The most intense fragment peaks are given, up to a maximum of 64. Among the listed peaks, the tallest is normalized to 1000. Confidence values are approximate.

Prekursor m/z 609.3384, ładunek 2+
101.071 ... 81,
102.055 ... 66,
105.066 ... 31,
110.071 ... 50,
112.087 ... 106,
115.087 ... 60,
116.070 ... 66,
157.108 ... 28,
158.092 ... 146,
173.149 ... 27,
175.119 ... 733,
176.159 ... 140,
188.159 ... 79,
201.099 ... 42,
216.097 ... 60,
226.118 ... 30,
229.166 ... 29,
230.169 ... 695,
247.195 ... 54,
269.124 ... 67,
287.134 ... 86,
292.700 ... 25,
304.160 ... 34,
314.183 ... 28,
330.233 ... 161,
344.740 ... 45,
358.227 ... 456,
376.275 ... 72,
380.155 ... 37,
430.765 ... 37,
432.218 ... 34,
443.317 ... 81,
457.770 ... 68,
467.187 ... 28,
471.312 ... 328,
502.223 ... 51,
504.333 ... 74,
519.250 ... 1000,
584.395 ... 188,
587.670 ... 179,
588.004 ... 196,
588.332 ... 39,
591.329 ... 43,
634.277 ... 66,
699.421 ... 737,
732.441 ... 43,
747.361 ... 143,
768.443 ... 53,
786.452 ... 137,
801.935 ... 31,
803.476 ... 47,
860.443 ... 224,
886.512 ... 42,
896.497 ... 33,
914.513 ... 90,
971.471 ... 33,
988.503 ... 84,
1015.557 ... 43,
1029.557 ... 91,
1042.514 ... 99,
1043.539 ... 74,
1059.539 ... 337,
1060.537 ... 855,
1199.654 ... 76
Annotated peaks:
mz,ion
101.071,Imm-Q
102.055,Imm-E
112.087,Imm-R-NH3
157.108,y1-H2O
158.092,y1-NH3
175.119,y1
216.097,internal-SQ
230.169,intact tag
287.134,y2-NH3
304.160,y2
330.233,a1
358.227,b1
432.218,y3
443.317,a2
471.312,b2
502.223,y4-NH3
519.250,y4
584.395,b3
634.277,y5
699.421,b4
747.361,y6
768.443,b5-H2O
786.452,b5
860.443,y7
886.512,a6
896.497,b6-H2O
914.513,b6
Interpretation: [TMT6plex]-QILDSQER (99%)
Mods: a TMT 6/10/11-plex tag on the N-terminus
Formula: C48[13C]4H89N14[15N]O18
Calculated monoisotopic mass: 1216.6615 Da
Precursor error: +0.6 ppm
Intensity explained: 64%
Bonds covered: 7 of 7
Protein: Regulator of G-protein signaling 7 (NEMVEDRAFT_v1g230662, A7SPN2)
Residues: 161-168
Species: Nematostella vectensis
Order not shown by the fragments: none

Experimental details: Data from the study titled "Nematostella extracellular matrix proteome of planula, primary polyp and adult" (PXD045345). Species of origin: Nematostella vectensis. Recorded for this sample: material: decellularized mesoglea (extracellular matrix). Digested with trypsin. The mass spectrometer was Q Exactive.